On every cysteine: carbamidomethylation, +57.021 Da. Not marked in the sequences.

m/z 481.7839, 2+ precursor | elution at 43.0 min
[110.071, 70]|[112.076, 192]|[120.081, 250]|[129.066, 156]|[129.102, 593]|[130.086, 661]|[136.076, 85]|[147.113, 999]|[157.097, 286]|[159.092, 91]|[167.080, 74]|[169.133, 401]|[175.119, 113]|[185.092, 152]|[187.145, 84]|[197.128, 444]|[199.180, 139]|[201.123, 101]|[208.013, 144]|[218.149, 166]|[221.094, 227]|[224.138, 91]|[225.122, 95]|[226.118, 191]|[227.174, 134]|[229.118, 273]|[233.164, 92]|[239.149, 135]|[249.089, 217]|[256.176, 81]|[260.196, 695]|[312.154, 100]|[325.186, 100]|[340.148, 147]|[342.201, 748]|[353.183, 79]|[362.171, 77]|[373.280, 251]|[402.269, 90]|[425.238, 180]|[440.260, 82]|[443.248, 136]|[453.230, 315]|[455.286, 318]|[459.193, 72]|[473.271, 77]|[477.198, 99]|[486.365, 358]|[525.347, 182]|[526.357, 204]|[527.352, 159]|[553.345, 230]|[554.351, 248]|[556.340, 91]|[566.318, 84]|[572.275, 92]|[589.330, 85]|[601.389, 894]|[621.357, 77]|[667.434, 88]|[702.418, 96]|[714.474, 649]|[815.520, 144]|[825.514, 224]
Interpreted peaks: 147.113 [y1] | 260.196 [y2] | 373.280 [y3] | 486.365 [y4] | 601.389 [y5] | 714.474 [y6] | 815.520 [y7] | 249.089 [b2] | 362.171 [b3] | 477.198 [b4] | 129.102 [y1-H2O] | 130.086 [y1-NH3] | 185.092 [b2-CH4SO] | 459.193 [b4-H2O] | 572.275 [b5-H2O] | 221.094 [a2] | 473.271 [precursor-NH3²⁺] | 342.201 [int(IDL)] | 443.248 [int(TIDL)] | 455.286 [int(IDLL)]
Best match: M(ox)TIDLLIK
Confidence: 99%
PTMs: oxidation on M1
Elemental formula: C43H79N9O13S
Monoisotopic mass: 961.5518 Da
Error: +1.5 ppm
Share of listed intensity explained: 52%
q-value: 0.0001
Measured neutral mass: 961.553 Da

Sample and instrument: enzyme=trypsin. Data were collected with HCD fragmentation on Q Exactive.